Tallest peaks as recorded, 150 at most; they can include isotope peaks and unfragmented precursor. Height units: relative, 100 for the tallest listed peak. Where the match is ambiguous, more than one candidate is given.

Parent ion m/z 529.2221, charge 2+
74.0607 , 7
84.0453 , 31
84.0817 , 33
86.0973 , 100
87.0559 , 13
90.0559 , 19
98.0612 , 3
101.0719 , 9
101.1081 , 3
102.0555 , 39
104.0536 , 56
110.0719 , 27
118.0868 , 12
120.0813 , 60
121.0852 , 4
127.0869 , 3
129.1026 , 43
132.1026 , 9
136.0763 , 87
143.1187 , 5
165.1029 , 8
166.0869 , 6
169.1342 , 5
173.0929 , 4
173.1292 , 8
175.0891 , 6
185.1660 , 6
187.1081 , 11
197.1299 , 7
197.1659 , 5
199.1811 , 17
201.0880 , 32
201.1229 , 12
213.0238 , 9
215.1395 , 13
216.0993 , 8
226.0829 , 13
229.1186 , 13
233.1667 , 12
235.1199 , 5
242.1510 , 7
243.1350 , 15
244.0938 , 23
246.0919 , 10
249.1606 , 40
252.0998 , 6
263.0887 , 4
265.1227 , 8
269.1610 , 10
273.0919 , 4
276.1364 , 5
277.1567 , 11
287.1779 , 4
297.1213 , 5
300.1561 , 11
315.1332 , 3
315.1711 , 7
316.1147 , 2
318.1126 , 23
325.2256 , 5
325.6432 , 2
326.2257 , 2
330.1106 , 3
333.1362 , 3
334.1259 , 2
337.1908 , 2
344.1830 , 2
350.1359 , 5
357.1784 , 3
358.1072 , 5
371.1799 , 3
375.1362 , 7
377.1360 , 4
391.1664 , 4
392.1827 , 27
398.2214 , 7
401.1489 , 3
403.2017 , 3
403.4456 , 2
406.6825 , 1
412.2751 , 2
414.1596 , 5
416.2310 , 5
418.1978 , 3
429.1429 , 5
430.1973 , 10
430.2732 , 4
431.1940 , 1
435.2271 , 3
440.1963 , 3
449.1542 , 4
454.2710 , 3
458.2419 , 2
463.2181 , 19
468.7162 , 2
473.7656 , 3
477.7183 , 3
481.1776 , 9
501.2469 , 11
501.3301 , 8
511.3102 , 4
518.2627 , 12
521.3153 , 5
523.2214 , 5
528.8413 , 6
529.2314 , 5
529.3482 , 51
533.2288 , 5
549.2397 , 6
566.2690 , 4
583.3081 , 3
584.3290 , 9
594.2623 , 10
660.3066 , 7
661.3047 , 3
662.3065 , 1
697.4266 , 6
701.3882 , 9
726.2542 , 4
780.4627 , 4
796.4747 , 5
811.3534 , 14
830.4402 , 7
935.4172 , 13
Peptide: YLDAMMNEA (95%)
Elemental formula: C44H68N10O16S2
Precursor error: +3.8 ppm
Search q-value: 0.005
Residues whose order the peaks leave open: Y1-L2, N7-E8
Annotation: 84.0453 -> immonium E-H2O, 86.0973 -> immonium L/I, 87.0559 -> immonium N, 90.0559 -> y1, 102.0555 -> immonium E, 104.0536 -> immonium M, 136.0763 -> immonium Y, 201.0880 -> y2-H2O, 249.1606 -> a2, 277.1567 -> b2, 300.1561 -> int. LDA, 315.1332 -> y3-H2O, 316.1147 -> y3-NH3, 318.1126 -> int. DAM, 333.1362 -> y3, 334.1259 -> int. AMM, 375.1362 -> int. MNE, 392.1827 -> b3, 431.1940 -> int. LDAM, 435.2271 -> a4, 449.1542 -> int. DAMM, 463.2181 -> b4, 566.2690 -> a5, 594.2623 -> b5

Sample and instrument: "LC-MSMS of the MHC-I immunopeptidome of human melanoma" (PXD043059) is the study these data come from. organism=Homo sapiens. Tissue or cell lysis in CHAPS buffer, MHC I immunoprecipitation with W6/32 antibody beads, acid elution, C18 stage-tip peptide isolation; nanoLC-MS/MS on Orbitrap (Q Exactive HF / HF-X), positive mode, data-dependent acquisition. Conditions of this sample: extract: MHC class I immunoprecipitated peptides. Proteolytic digestion was not part of the sample preparation.